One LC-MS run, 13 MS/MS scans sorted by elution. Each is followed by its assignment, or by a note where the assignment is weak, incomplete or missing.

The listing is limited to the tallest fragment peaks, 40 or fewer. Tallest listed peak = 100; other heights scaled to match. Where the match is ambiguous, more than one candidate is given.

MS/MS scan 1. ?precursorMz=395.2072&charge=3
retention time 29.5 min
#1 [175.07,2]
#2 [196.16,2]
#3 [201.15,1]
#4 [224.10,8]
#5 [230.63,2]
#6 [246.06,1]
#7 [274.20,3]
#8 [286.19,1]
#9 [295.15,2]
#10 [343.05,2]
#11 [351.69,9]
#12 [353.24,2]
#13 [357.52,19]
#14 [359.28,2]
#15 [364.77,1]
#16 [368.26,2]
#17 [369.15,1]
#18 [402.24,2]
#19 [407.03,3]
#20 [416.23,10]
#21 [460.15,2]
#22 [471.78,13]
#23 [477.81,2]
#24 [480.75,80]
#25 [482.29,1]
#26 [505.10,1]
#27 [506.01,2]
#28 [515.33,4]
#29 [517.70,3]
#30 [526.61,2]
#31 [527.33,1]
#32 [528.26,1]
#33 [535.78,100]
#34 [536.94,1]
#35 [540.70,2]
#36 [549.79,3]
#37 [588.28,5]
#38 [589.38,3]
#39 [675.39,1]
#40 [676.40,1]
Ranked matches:
1) LQE[Dehydrated]ELERER: 0.45
2) something unlisted: 0.55
Fragment assignments: b2-18 at 224.10; y5(2+) at 351.69; b3 at 353.24; y8(3+) at 357.52; y6(2+) at 416.23; y7(2+) at 471.78; y8(2+) at 535.78

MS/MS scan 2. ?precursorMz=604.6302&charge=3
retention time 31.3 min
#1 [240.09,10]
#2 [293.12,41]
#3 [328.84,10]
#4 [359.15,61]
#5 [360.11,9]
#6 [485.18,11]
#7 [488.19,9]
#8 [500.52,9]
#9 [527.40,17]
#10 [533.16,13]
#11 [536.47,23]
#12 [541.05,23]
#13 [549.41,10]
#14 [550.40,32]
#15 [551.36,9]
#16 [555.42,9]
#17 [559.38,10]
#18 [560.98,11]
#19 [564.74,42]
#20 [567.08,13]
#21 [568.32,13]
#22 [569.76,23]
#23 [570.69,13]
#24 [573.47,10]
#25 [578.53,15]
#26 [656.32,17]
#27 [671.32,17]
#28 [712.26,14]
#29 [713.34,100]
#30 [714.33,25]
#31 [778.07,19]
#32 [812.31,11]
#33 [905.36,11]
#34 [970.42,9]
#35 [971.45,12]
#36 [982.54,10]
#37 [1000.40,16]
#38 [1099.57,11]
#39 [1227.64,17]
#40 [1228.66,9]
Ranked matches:
1) EKPLSGGDSEVGAPQ[Deamidated]PSR: 0.90
Mods: deamidation on Q15
From protein: Protein bassoon (Bsn, O88737)
Protein's organism: Mus musculus
Fragment assignments: b2-18 at 240.09; y5(2+) at 293.12; y6(2+) at 328.84; y3 at 359.15; y3 iso1 at 360.11; y4 at 488.19; b11(2+) at 550.40; b5 at 555.42; b12-18(2+) at 569.76; y6 at 656.32; y7 at 713.34; y7 iso1 at 714.33; y16(2+) at 778.07; y8 at 812.31; b10 at 1000.40; b11 at 1099.57; b13 at 1227.64; b13 iso1 at 1228.66

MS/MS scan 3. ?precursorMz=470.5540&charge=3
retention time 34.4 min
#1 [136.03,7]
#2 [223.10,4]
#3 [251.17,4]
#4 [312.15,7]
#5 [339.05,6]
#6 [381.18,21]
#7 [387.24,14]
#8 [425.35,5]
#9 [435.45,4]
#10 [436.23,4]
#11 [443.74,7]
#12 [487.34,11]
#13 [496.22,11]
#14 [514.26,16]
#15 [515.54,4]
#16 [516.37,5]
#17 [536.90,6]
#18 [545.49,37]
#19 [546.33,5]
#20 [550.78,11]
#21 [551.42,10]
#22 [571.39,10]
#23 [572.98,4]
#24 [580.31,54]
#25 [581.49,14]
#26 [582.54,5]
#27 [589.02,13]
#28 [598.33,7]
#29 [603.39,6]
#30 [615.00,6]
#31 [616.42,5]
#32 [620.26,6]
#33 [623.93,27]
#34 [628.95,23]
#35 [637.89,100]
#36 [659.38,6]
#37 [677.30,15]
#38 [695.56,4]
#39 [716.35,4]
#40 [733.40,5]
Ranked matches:
1) YSSVS[Dehydrated]NIYSDHR: 0.55
2) YSS[Dehydrated]VSNIYSDHR: 0.20
3) something unlisted: 0.25
The peaks do not settle the modification site.
Fragment assignments (first sequence): a2 at 223.10; b2 at 251.17; y2 at 312.15; y8(2+) at 487.34; y4-18 at 496.22; y4 at 514.26; y9(2+) at 536.90; y10-18(2+) at 571.39; y10(2+) at 580.31; b6 at 620.26; y11(2+) at 623.93; y5-18 at 659.38; y5 at 677.30; b7 at 733.40

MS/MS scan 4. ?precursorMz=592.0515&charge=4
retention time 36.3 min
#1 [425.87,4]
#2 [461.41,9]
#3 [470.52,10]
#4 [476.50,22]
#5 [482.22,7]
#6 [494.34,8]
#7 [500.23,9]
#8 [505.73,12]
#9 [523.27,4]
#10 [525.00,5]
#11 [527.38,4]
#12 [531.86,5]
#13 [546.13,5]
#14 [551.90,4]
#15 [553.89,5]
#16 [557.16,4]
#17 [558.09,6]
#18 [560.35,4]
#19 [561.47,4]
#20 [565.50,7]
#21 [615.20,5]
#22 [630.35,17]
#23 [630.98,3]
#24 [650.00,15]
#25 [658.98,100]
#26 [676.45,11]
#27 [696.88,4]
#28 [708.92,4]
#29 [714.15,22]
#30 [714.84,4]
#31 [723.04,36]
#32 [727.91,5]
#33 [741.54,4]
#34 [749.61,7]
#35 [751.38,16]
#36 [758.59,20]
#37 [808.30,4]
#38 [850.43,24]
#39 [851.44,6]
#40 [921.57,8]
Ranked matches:
1) SPGPPSPMVAQGT[Dehydrated]QTPHRPSTPR: 0.30
2) SPGPPSPMVAQGTQTPHRPST[Dehydrated]PR: 0.20
3) SPGPPSPMVAQGTQTPHRPS[Dehydrated]TPR: 0.15
4) SPGPPSPMVAQGTQT[Dehydrated]PHRPSTPR: 0.15
5) something unlisted: 0.20
The peaks do not settle the modification site.
From protein: Protein bassoon (Bsn, O88737)
Protein's organism: Mus musculus
Fragment assignments (first sequence): b10(2+) at 461.41; b6 at 523.27; b12(2+) at 553.89; y11(2+) at 630.35; y12-18(2+) at 650.00; y12(2+) at 658.98; y19(3+) at 676.45; y13(2+) at 723.04; b8 at 751.38; y14(2+) or b16(2+) at 758.59; y7 or b9 at 850.43; b10 at 921.57

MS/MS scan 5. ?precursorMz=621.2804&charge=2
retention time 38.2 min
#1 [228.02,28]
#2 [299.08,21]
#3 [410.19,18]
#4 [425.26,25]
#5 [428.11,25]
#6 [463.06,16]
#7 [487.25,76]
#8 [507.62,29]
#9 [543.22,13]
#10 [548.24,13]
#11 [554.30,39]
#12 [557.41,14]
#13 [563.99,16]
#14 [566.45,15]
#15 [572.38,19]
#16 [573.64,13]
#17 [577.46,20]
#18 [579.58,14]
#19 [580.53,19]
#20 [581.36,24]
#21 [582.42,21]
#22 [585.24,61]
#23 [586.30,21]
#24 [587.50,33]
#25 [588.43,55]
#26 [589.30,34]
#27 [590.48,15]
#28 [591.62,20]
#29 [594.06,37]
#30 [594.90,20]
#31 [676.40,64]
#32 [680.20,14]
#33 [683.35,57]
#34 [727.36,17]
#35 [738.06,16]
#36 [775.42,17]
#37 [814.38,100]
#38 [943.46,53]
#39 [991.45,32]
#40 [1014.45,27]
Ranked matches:
1) [Formyl]-QAAEMEELHR: 0.85
2) something unlisted: 0.15
Mods: formylation on the N-terminus
Fragment assignments: b2 at 228.02; b3 at 299.08; b4-18 at 410.19; y3 at 425.26; b4 at 428.11; y9(2+) at 543.22; y4 at 554.30; y5 at 683.35; y6 at 814.38; y7 at 943.46; y8 at 1014.45

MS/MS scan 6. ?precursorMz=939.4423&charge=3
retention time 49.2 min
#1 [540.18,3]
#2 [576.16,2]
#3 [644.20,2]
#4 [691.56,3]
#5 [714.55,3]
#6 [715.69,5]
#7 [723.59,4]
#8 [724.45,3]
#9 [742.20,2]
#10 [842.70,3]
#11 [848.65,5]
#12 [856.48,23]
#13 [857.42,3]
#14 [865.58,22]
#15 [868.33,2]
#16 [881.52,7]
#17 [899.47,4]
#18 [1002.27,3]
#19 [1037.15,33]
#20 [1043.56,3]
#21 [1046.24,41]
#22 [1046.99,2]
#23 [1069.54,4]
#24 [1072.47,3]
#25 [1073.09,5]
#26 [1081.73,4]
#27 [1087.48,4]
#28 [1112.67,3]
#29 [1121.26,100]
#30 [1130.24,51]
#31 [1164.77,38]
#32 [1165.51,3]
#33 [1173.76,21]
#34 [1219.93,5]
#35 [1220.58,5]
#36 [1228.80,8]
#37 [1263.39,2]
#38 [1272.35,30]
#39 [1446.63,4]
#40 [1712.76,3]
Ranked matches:
1) SSVSQSPAPT[Dehydrated]YPSDSHYTSLEQNVPR: 0.20
2) SSVSQS[Dehydrated]PAPTYPSDSHYTSLEQNVPR: 0.10
3) something unlisted: 0.70
The peaks do not settle the modification site.
Fragment assignments (first sequence): b6 at 576.16; y23(3+) at 848.65; y15-18(2+) at 856.48; y15(2+) at 865.58; y18(2+) at 1037.15; y9 at 1043.56; b11-18 at 1069.54; y19(2+) at 1072.47; b11 at 1087.48; y20(2+) at 1121.26; y21(2+) at 1164.77; y22(2+) at 1228.80; y23(2+) at 1272.35; y15-17 at 1712.76

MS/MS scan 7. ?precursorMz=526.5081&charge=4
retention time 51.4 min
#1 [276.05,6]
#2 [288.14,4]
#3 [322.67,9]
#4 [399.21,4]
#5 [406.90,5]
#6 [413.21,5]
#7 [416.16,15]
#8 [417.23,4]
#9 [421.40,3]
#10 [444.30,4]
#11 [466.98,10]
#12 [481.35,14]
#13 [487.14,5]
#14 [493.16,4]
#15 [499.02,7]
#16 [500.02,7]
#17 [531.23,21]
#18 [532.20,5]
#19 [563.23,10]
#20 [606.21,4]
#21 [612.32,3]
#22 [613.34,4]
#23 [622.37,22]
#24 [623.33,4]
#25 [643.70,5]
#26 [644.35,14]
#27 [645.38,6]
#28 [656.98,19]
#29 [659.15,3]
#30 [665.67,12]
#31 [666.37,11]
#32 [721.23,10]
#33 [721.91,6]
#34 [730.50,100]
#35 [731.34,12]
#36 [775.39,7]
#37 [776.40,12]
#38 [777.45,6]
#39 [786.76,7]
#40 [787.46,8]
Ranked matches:
1) GLGEHRDYLSDSELN[Deamidated]QLR: 0.75
2) GLGEHRDYLSDSELNQ[Deamidated]LR: 0.25
The peaks do not settle the modification site.
Fragment assignments (first sequence): y2 at 288.14; y5(2+) at 322.67; y3-17 at 399.21; y3 at 416.16; y3 iso1 at 417.23; y4 at 531.23; y4 iso1 at 532.20; b15(3+) at 563.23; b11(2+) or a6 at 622.37; y5 at 644.35; y5 iso1 at 645.38; b12-18(2+) at 656.98; b12(2+) at 665.67; b13-18(2+) at 721.23; b13(2+) at 730.50

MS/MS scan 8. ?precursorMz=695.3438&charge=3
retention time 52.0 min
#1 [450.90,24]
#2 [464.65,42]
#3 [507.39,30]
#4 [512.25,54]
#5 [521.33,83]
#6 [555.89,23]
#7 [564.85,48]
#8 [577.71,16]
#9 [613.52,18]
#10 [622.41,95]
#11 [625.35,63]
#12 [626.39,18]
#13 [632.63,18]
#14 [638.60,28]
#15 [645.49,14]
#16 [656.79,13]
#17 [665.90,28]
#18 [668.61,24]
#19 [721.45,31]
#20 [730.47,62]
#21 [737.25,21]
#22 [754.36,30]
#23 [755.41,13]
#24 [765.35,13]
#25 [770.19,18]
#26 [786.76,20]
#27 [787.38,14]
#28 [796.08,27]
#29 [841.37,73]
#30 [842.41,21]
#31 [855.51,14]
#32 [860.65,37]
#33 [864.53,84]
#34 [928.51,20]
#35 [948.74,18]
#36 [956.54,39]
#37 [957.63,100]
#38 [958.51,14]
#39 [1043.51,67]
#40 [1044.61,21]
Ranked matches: no peptide assigned

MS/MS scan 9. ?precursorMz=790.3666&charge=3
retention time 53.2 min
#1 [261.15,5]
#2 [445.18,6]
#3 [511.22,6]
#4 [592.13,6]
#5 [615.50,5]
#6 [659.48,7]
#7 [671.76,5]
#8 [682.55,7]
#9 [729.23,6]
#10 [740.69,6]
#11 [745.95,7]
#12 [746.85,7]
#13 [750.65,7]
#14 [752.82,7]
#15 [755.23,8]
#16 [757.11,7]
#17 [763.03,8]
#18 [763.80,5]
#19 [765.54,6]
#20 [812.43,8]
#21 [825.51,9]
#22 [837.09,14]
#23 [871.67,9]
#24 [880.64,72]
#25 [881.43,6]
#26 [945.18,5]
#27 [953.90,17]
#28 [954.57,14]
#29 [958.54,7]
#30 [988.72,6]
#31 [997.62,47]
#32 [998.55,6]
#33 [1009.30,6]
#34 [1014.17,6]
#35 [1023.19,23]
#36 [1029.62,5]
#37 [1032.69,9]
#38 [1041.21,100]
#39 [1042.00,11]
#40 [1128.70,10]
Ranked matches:
1) [Formyl]-LYSSMSDTNLAEAGLNYHAQR: 0.85
2) something unlisted: 0.15
Mods: formylation on the N-terminus
Fragment assignments: y4 at 511.22; y11(2+) at 615.50; y12(2+) at 671.76; b7 at 812.43; y15(2+) at 837.09; y16-18(2+) at 871.67; y16(2+) at 880.64; y8 at 958.54; b9-18 at 1009.30; y9 at 1029.62; y19(2+) at 1032.69

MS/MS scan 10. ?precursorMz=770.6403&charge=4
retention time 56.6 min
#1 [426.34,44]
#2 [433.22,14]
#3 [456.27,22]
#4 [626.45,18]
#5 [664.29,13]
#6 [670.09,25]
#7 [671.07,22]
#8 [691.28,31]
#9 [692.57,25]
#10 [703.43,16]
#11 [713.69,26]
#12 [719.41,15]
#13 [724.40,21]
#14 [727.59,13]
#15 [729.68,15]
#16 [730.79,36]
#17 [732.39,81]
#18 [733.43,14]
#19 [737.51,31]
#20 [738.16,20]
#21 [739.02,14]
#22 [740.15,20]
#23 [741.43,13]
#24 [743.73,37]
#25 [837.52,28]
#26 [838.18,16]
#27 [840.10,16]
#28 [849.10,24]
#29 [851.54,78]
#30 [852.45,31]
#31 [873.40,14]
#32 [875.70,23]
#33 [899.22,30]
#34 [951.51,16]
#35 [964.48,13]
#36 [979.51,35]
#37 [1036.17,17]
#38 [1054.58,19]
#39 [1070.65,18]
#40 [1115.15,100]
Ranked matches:
1) HGSGSGGPDLVQYQPQ[Deamidated]HGPGLSAPQGLAPLR: 0.45
2) HGSGSGGPDLVQYQ[Deamidated]PQHGPGLSAPQGLAPLR: 0.15
3) HGSGSGGPDLVQ[Deamidated]YQPQHGPGLSAPQGLAPLR: 0.15
4) something unlisted: 0.25
The peaks do not settle the modification site.
Fragment assignments (first sequence): b5 or y8(2+) at 426.34; b10(2+) at 433.22; y4 at 456.27; y6 at 626.45; b21(3+) at 691.28; b14(2+) at 692.57; b23(3+) at 743.73; y17-18(2+) at 840.10; y17(2+) at 849.10; y8 at 851.54; y8 iso1 at 852.45; b27(3+) at 875.70; b11 at 964.48; b20(2+) at 979.51; b21(2+) at 1036.17; b22-18(2+) at 1070.65; b23(2+) at 1115.15

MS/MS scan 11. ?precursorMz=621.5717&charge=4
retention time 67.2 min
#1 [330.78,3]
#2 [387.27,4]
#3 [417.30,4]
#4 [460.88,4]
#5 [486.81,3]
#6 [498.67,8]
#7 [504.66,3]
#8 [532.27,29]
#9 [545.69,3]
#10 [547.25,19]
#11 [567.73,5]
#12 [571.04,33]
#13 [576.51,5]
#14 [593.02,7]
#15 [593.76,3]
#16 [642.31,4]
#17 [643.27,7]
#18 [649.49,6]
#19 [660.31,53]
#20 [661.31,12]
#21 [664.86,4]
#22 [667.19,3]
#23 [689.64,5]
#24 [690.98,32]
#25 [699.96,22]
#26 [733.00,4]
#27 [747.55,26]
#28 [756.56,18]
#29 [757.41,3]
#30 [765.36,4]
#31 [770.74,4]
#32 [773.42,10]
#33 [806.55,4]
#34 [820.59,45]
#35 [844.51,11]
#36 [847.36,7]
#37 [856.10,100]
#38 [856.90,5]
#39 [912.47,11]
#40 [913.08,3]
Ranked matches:
1) VSHE[Dehydrated]ENQHLQLTIQALQDELR: 0.30
2) VSHEE[Dehydrated]NQHLQLTIQALQDELR: 0.30
3) VS[Dehydrated]HEENQHLQLTIQALQDELR: 0.25
4) something unlisted: 0.15
The peaks do not settle the modification site.
Fragment assignments (first sequence): y6(2+) at 387.27; y8(2+) at 486.81; y4 at 532.27; b14(3+) or b5-17 at 547.25; b15(3+) at 571.04; b10(2+) at 593.02; y10(2+) at 593.76; y5-18 at 642.31; y5-17 at 643.27; b11(2+) at 649.49; y5 at 660.31; y5 iso1 at 661.31; b12-18(2+) at 690.98; b12(2+) at 699.96; b13-18(2+) at 747.55; b13(2+) at 756.56; y6 at 773.42; b14(2+) at 820.59; y7 at 844.51; b15(2+) at 856.10; b16(2+) at 912.47

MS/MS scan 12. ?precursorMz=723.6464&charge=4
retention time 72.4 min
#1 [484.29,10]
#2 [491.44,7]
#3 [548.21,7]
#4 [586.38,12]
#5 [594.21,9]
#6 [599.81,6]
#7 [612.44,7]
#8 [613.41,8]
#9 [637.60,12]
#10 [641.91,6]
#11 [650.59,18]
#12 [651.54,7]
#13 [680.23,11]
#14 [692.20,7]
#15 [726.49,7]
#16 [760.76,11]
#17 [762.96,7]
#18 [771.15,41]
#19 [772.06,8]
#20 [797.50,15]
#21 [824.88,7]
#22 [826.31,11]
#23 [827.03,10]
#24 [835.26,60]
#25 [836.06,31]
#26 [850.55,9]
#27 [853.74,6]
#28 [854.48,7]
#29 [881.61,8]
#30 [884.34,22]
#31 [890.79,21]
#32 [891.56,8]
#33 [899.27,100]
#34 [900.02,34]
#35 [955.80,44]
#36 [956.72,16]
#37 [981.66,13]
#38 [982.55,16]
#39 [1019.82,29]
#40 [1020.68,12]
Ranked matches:
1) LQLEQ[Deamidated]IQQLQQQLQLQLEEQKQR: 0.55
2) LQ[Deamidated]LEQIQQLQQQLQLQLEEQKQR: 0.20
3) LQLEQIQ[Deamidated]QLQQQLQLQLEEQKQR: 0.05
4) something unlisted: 0.20
The peaks do not settle the modification site.
Fragment assignments (first sequence): b4 at 484.29; y9(2+) at 586.38; y14(3+) at 599.81; b5 at 613.41; y15(3+) at 637.60; y10(2+) at 650.59; y16(3+) at 680.23; b6 at 726.49; y18(3+) at 760.76; y12(2+) at 771.15; y13(2+) at 835.26; b7 at 854.48; y21(3+) at 884.34; y14(2+) at 899.27; y15(2+) at 955.80; b16(2+) at 981.66; b8 at 982.55; y16(2+) at 1019.82

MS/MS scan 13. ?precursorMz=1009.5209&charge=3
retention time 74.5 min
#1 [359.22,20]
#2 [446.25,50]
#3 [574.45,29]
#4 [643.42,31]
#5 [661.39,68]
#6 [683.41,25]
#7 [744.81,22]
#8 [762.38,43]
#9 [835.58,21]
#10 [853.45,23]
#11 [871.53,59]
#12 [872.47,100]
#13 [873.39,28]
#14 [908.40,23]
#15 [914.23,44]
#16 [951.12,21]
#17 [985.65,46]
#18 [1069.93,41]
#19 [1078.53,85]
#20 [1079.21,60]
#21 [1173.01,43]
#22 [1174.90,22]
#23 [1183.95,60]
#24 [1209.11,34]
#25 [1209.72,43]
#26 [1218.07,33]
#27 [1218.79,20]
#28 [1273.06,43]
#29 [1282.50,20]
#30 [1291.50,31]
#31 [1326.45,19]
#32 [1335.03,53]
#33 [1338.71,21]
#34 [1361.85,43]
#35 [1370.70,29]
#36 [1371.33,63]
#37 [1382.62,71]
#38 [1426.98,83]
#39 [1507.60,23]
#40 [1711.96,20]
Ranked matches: unidentified

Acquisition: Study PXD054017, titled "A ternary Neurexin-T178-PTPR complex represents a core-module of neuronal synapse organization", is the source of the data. Species listed for the study: Mus musculus and Rattus norvegicus. Recorded for this sample: material: brain membrane fraction; treatment: affinity purification with anti-NXPH1; method: Orbitrap Elite, CID top10. Protein digestion was performed with trypsin. Tandem mass spectra were obtained by CID. Low-resolution MS/MS; allow 0.5 m/z on fragment masses.